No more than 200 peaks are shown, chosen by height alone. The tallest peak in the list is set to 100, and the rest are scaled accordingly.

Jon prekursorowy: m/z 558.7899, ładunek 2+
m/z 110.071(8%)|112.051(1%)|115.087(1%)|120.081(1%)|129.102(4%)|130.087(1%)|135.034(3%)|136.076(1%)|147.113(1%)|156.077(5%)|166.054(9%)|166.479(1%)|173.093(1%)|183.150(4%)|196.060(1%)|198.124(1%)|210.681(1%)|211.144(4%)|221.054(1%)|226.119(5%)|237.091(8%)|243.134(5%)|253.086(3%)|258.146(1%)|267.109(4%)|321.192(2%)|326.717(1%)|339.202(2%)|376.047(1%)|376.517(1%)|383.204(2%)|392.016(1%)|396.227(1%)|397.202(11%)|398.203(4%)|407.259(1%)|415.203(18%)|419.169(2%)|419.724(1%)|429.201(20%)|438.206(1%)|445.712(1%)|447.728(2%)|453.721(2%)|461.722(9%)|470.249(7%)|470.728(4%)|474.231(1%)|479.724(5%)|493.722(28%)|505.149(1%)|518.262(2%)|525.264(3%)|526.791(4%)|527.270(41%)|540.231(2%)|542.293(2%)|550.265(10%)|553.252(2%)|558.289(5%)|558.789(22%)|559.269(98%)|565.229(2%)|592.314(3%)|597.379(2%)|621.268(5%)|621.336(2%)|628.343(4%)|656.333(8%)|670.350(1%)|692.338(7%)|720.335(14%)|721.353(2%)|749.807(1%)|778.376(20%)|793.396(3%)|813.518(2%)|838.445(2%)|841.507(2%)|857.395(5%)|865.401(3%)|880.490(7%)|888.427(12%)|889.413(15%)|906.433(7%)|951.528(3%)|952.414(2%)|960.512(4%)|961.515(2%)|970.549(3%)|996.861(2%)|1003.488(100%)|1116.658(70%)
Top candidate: LPQGEKVQAM[Oxidation] [firm, 99%]
Elemental formula: C47H81N13O16S
Calculated mass: 1115.5645 Da
Share of listed intensity explained: 33%
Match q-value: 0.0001
Organism: Homo sapiens
Measured neutral mass: 1115.565 Da
Order not shown by the fragments: K6-Q8
Fragment assignments: 166.054 = y1, 173.093 = y2-CH4SO, 183.150 = a2, 211.144 = b2, 237.091 = y2, 321.192 = b3-H2O, 339.202 = b3, 396.227 = b4, 453.721 = y8 2+, 525.264 = b5, 526.791 = p-CH4SO 2+, 558.789 = p 2+, 592.314 = y5, 721.353 = y6, 778.376 = y7, 880.490 = b8, 888.427 = y8-H2O, 889.413 = y8-NH3, 906.433 = y8, 951.528 = b9, 1003.488 = y9
Looks chimeric with: RETSM[Oxidation]VHEL (2+), giving 398.203 = y3, 474.231 = b4, 621.268 = b5, 720.335 = b6, 857.395 = b7

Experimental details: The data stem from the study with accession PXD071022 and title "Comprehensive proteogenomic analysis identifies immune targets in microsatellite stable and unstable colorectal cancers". Organism(s): Homo sapiens. Recorded for this sample: material: primary tumor tissue (sigmoid colon); clinical group: colon adenocarcinoma; extract: HLA class I peptides (W6/32 immunoprecipitation). The peptides were analyzed without enzymatic digestion. MS instrument: Orbitrap Ascend.